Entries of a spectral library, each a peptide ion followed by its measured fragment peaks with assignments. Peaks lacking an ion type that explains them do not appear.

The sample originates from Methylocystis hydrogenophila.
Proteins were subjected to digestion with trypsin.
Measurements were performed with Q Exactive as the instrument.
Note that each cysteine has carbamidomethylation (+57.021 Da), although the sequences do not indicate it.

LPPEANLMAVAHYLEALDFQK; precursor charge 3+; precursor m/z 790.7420
m/z=183.149 | height=0.70 | ann=a_2
m/z=199.107 | height=0.08 | ann=internal-PE-CO
m/z=211.144 | height=0.38 | ann=b_2
m/z=227.102 | height=0.13 | ann=internal-PE
m/z=257.160 | height=0.07 | ann=y_2-H2O
m/z=258.144 | height=0.12 | ann=y_2-NH3
m/z=275.171 | height=0.10 | ann=y_2
m/z=276.133 | height=0.06 | ann=internal-FQ
m/z=298.139 | height=0.11 | ann=internal-PEA
m/z=324.155 | height=0.06 | ann=internal-PPE
m/z=412.182 | height=0.13 | ann=internal-PEAN
m/z=422.239 | height=0.30 | ann=y_3
m/z=525.267 | height=0.14 | ann=internal-PEANL
m/z=537.266 | height=0.17 | ann=y_4
m/z=622.319 | height=0.06 | ann=b_6
m/z=632.321 | height=0.16 | ann=y_10²⁺
m/z=650.351 | height=0.10 | ann=y_5
m/z=656.306 | height=0.07 | ann=internal-PEANLM
m/z=704.357 | height=0.10 | ann=b_13²⁺
m/z=720.698 | height=0.20 | ann=y_19³⁺
m/z=753.048 | height=1.00 | ann=y_20³⁺
m/z=818.413 | height=0.06 | ann=y_14²⁺
m/z=850.428 | height=0.21 | ann=y_7
m/z=860.935 | height=0.06 | ann=b_16²⁺
m/z=923.464 | height=0.12 | ann=y_16-NH3²⁺
m/z=931.973 | height=0.07 | ann=y_16²⁺
m/z=963.513 | height=0.35 | ann=y_8
m/z=967.494 | height=0.17 | ann=y_17²⁺
m/z=1032.018 | height=0.09 | ann=y_18²⁺
m/z=1072.035 | height=0.09 | ann=y_19-NH3²⁺
m/z=1080.543 | height=0.92 | ann=y_19²⁺
m/z=1126.576 | height=0.35 | ann=y_9
m/z=1129.066 | height=0.07 | ann=y_20²⁺
m/z=1263.636 | height=0.27 | ann=y_10
m/z=1334.674 | height=0.27 | ann=y_11
m/z=1433.739 | height=0.13 | ann=y_12
m/z=1504.777 | height=0.16 | ann=y_13
m/z=1635.820 | height=0.13 | ann=y_14
How sure: high, 99%

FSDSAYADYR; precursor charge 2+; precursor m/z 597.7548
m/z=88.040 | height=0.03 | ann=imm. D
m/z=120.081 | height=1.00 | ann=imm. F
m/z=136.076 | height=0.07 | ann=imm. Y
m/z=159.077 | height=0.03 | ann=internal-SA
m/z=175.119 | height=0.15 | ann=y_1
m/z=203.067 | height=0.06 | ann=internal-SD
m/z=207.113 | height=0.31 | ann=a_2
m/z=235.107 | height=0.13 | ann=b_2
m/z=332.125 | height=0.06 | ann=b_3-H2O
m/z=338.182 | height=0.50 | ann=y_2
m/z=350.135 | height=0.06 | ann=b_3
m/z=453.207 | height=0.03 | ann=y_3
m/z=524.247 | height=0.10 | ann=y_4
m/z=687.309 | height=0.25 | ann=y_5
m/z=758.347 | height=0.15 | ann=y_6
m/z=845.379 | height=0.21 | ann=y_7
m/z=960.404 | height=0.28 | ann=y_8
m/z=1029.421 | height=0.03 | ann=y_9-H2O
m/z=1047.437 | height=0.19 | ann=y_9
How sure: high, 99%

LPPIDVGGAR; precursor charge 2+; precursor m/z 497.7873
m/z=70.066 | height=0.74 | ann=imm. P
m/z=72.082 | height=0.12 | ann=imm. V
m/z=86.097 | height=0.68 | ann=imm. L/I
m/z=101.071 | height=0.02 | ann=internal-GA-CO
m/z=129.066 | height=0.04 | ann=internal-GA
m/z=158.092 | height=0.02 | ann=y_1-NH3
m/z=175.119 | height=0.08 | ann=y_1
m/z=183.149 | height=0.44 | ann=a_2
m/z=195.113 | height=0.02 | ann=internal-PP
m/z=211.144 | height=0.22 | ann=b_2
m/z=308.198 | height=0.02 | ann=b_3
m/z=326.170 | height=0.02 | ann=internal-PID
m/z=360.198 | height=0.04 | ann=y_4
m/z=392.719 | height=0.22 | ann=y_8²⁺
m/z=423.222 | height=0.02 | ann=internal-PPID
m/z=441.246 | height=1.00 | ann=y_9²⁺
m/z=459.266 | height=0.12 | ann=y_5
m/z=574.297 | height=0.14 | ann=y_6
m/z=687.379 | height=0.07 | ann=y_7
m/z=784.431 | height=0.86 | ann=y_8
m/z=881.481 | height=0.03 | ann=y_9
How sure: high, 99%

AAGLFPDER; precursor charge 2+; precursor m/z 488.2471
m/z=70.066 | height=0.26 | ann=imm. P
m/z=84.045 | height=0.13 | ann=imm. E-H2O
m/z=86.097 | height=0.98 | ann=imm. L/I
m/z=88.040 | height=0.05 | ann=imm. D
m/z=102.055 | height=0.07 | ann=imm. E
m/z=115.087 | height=0.62 | ann=a_2
m/z=120.081 | height=0.52 | ann=imm. F
m/z=143.081 | height=0.44 | ann=b_2
m/z=143.118 | height=0.23 | ann=internal-GL-CO
m/z=171.112 | height=0.09 | ann=internal-GL
m/z=175.119 | height=0.27 | ann=y_1
m/z=185.092 | height=0.03 | ann=internal-PD-CO
m/z=200.103 | height=0.66 | ann=b_3
m/z=213.087 | height=0.03 | ann=internal-PD
m/z=242.150 | height=0.10 | ann=internal-AGL
m/z=245.128 | height=0.04 | ann=internal-FP
m/z=258.624 | height=0.13 | ann=y_4²⁺
m/z=285.192 | height=0.42 | ann=a_4
m/z=304.161 | height=1.00 | ann=y_2
m/z=313.187 | height=0.19 | ann=b_4
m/z=332.159 | height=0.17 | ann=y_5²⁺
m/z=415.232 | height=0.04 | ann=internal-GLFP
m/z=419.190 | height=0.10 | ann=y_3
m/z=499.215 | height=0.06 | ann=y_4-NH3
m/z=516.241 | height=0.98 | ann=y_4
m/z=663.309 | height=0.90 | ann=y_5
m/z=776.394 | height=0.10 | ann=y_6
m/z=833.415 | height=0.58 | ann=y_7
m/z=904.448 | height=0.05 | ann=y_8
How sure: high, 99%

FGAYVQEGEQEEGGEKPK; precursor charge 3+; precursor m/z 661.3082
m/z=147.112 | height=0.10 | ann=y_1
m/z=177.102 | height=0.27 | ann=a_2
m/z=187.071 | height=0.15 | ann=internal-EG
m/z=205.097 | height=1.00 | ann=b_2
m/z=207.113 | height=0.13 | ann=internal-AY-CO
m/z=226.155 | height=0.09 | ann=y_2-H2O
m/z=228.134 | height=0.13 | ann=internal-VQ
m/z=235.108 | height=0.16 | ann=internal-AY
m/z=240.098 | height=0.12 | ann=internal-QE-H2O
m/z=244.166 | height=0.47 | ann=y_2
m/z=258.109 | height=0.21 | ann=internal-QE
m/z=276.134 | height=0.55 | ann=b_3
m/z=292.130 | height=0.23 | ann=internal-GAY
m/z=315.130 | height=0.09 | ann=internal-QEG
m/z=357.179 | height=0.07 | ann=internal-VQE
m/z=372.259 | height=0.11 | ann=y_3
m/z=391.197 | height=0.17 | ann=internal-YVQ
m/z=411.204 | height=0.22 | ann=a_4
m/z=439.196 | height=0.14 | ann=b_4
m/z=444.174 | height=0.09 | ann=internal-QEGE
m/z=492.243 | height=0.08 | ann=y_9-H2O²⁺
m/z=492.736 | height=0.13 | ann=y_9-NH3²⁺
m/z=510.269 | height=0.14 | ann=a_5
m/z=538.262 | height=0.11 | ann=b_5
m/z=558.327 | height=0.09 | ann=y_5
m/z=594.282 | height=0.16 | ann=y_11²⁺
m/z=615.347 | height=0.42 | ann=y_6
m/z=649.797 | height=0.09 | ann=y_12-H2O²⁺
m/z=658.801 | height=0.17 | ann=y_12²⁺
m/z=713.826 | height=0.25 | ann=y_13-H2O²⁺
m/z=714.320 | height=0.59 | ann=y_13-NH3²⁺
m/z=722.831 | height=0.34 | ann=y_13²⁺
m/z=726.379 | height=0.07 | ann=y_7-H2O
m/z=744.387 | height=0.32 | ann=y_7
m/z=772.366 | height=0.53 | ann=y_14²⁺
m/z=853.897 | height=0.32 | ann=y_15²⁺
m/z=873.430 | height=0.28 | ann=y_8
m/z=889.415 | height=0.21 | ann=y_16²⁺
m/z=917.927 | height=0.38 | ann=y_17²⁺
m/z=984.468 | height=0.10 | ann=y_9-NH3
m/z=1001.489 | height=0.20 | ann=y_9
m/z=1187.554 | height=0.38 | ann=y_11
m/z=1298.584 | height=0.07 | ann=y_12-H2O
m/z=1316.600 | height=0.29 | ann=y_12
m/z=1427.629 | height=0.09 | ann=y_13-NH3
m/z=1444.666 | height=0.12 | ann=y_13
How sure: high, 99%